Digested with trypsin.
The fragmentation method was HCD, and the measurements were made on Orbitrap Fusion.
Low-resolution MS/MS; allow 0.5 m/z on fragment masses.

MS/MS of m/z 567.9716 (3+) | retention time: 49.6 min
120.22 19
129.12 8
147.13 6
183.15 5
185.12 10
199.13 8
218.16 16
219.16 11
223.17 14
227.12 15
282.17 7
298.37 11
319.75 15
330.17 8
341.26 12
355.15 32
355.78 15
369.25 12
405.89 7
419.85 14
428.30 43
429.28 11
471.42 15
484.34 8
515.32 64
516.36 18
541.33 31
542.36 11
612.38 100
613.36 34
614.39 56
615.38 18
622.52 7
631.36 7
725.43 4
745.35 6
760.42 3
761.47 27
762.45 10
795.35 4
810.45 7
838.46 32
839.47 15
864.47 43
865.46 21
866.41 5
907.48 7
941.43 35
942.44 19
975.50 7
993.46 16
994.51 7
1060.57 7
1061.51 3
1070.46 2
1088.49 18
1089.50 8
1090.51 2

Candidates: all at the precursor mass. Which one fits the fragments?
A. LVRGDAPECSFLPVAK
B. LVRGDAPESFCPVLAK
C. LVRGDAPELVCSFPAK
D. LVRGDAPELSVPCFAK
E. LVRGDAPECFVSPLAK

Selected: E, LVRGDAPECFVSPLAK. The b and y ions that match come to 17 for A, 14 for B, 14 for C, 15 for D and 21 for E.

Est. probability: 0.99
Peak annotations:
* 120.22 = immonium F
* 129.12 = y1-H2O
* 147.13 = y1
* 185.12 = b3²⁺ or a2
* 218.16 = y2
* 341.26 = a3
* 355.15 = b7²⁺
* 369.25 = b3
* 419.85 = b8²⁺
* 428.30 = y4
* 429.28 = y4 13C
* 471.42 = b9²⁺
* 515.32 = y5
* 516.36 = y5 13C
* 541.33 = b5
* 542.36 = b5 13C
* 612.38 = b6
* 613.36 = b6 13C
* 614.39 = y6
* 615.38 = y6 13C
* 745.35 = y14²⁺
* 761.47 = y7
* 762.45 = y7 13C
* 838.46 = b8
* 839.47 = b8 13C
* 864.47 = y8
* 865.46 = y8 13C
* 941.43 = b9
* 942.44 = b9 13C
* 975.50 = y9-H2O
* 993.46 = y9
* 994.51 = y9 13C
* 1070.46 = b10-H2O
* 1088.49 = b10
* 1089.50 = b10 13C